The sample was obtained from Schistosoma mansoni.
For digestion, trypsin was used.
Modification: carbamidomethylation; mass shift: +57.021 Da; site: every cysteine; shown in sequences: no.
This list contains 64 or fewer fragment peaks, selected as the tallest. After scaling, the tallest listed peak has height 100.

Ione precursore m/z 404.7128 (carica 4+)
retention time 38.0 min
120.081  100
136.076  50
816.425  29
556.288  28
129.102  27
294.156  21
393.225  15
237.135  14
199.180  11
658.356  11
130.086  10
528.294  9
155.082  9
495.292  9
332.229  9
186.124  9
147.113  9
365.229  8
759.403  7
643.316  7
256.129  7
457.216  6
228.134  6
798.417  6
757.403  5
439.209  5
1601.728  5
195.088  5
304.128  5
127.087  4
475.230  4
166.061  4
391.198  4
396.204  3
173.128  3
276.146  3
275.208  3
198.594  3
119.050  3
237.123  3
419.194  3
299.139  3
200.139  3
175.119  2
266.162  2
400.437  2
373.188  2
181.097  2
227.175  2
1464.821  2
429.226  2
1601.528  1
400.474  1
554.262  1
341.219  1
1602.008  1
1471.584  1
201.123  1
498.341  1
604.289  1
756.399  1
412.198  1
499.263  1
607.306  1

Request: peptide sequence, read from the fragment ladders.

The precursor at m/z 404.7128, charge 4+, has a neutral mass of 1614.822 Da.

The y series is read from the C-terminus and starts from water plus a proton (19.018):
y1 147.113: +128.095 = K
y2 275.208: +128.095 = K
y3 332.229: +57.021 = G
y4 495.292: +163.063 = Y
y5 658.356: +163.064 = Y
y6 759.403: +101.047 = T
y7 816.425: +57.022 = G
MH+ exceeds the last y ion by 799.40, corresponding to a gap, left open

b series, reading in from the N-terminus, initial value a proton (1.007):
b2 237.135: +236.128 = maybe H + V; order not shown
b3 294.156: +57.021 = G
b4 393.225: +99.069 = V
b5 556.288: +163.063 = Y

The complement of y 816.425 lies 244.12 from b 556.288: maybe F + P, or L/I + M; order not shown

Sequence with mass gaps: [236.128]GVY[244.12]GTYYGKK.

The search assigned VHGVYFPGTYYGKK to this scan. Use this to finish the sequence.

VH accounts for the 236.128 gap (calc. 236.127).
FP accounts for the 244.12 gap (calc. 244.121).
Calculated mass 1614.819 Da; observed 1614.822 Da.

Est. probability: 0.99
Fragment matches: immonium F at 120.08; PG-28 internal at 127.09; y1-18 at 129.10; y1-17 at 130.09; immonium Y at 136.08; y1 at 147.11; PG internal at 155.08; GK internal at 186.12; HG internal at 195.09; b2 at 237.14; PGT internal at 256.13; a3 at 266.16; y2 at 275.21; b3-18 at 276.15; b3 at 294.16; y3 at 332.23; a4 at 365.23; b4 at 393.23; PGTY internal at 419.19; y4 at 495.29; a5 at 528.29; b5 at 556.29; y5 at 658.36; y6 at 759.40; y7-18 at 798.42; y7 at 816.43